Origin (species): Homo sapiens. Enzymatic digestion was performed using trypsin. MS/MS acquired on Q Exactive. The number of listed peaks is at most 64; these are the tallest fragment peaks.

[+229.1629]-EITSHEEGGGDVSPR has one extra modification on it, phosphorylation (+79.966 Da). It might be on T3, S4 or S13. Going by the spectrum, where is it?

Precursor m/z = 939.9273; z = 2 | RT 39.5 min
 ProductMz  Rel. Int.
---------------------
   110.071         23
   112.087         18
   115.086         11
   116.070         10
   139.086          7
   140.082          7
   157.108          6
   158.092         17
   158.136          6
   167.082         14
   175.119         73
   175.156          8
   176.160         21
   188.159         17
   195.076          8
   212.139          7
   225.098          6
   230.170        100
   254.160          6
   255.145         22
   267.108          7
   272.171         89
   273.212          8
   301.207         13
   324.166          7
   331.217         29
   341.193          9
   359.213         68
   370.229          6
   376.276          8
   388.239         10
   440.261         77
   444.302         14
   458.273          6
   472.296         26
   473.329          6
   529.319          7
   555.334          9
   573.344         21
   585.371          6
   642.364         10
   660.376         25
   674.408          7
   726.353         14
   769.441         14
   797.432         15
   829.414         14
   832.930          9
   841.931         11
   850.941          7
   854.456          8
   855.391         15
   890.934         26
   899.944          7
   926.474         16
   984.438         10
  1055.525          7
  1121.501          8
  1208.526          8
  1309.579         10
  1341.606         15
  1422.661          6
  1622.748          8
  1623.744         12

For b4 at 660.376, b5 at 797.432 and b6 at 926.474, S13 gives a match and placement on S4 gives none. Take b3 at 573.344, b4 at 660.376 and b6 at 926.474: this evidence fits S13 and not T3. Modified at S13: [+229.1629]-EITSHEEGGGDVS[+79.9663]PR.

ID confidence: 0.99
Fragment ions:
m/z 175.119: y1
m/z 272.171: y2
m/z 359.213: b1
m/z 472.296: b2
m/z 573.344: b3
m/z 660.376: b4
m/z 797.432: b5
m/z 926.474: b6
m/z 1055.525: b7
m/z 1341.606: b11
m/z 157.108: y1-H2O
m/z 158.092: y1-NH3
m/z 254.160: y2-H2O
m/z 255.145: y2-NH3
m/z 341.193: y3-H3PO4
m/z 440.261: y4-H3PO4
m/z 726.353: y8-H3PO4
m/z 855.391: y9-H3PO4
m/z 984.438: y10-H3PO4
m/z 1121.501: y11-H3PO4
m/z 1208.526: y12-H3PO4
m/z 1309.579: y13-H3PO4
m/z 555.334: b3-H2O
m/z 642.364: b4-H2O
m/z 1422.661: b12-H2O
m/z 331.217: a1
m/z 444.302: a2
m/z 769.441: a5
m/z 890.934: parent-H3PO4++
m/z 225.098: internal-SH
m/z 267.108: internal-HE
m/z 110.071: imm(H)
m/z 112.087: imm(R-NH3)
m/z 230.170: intact tag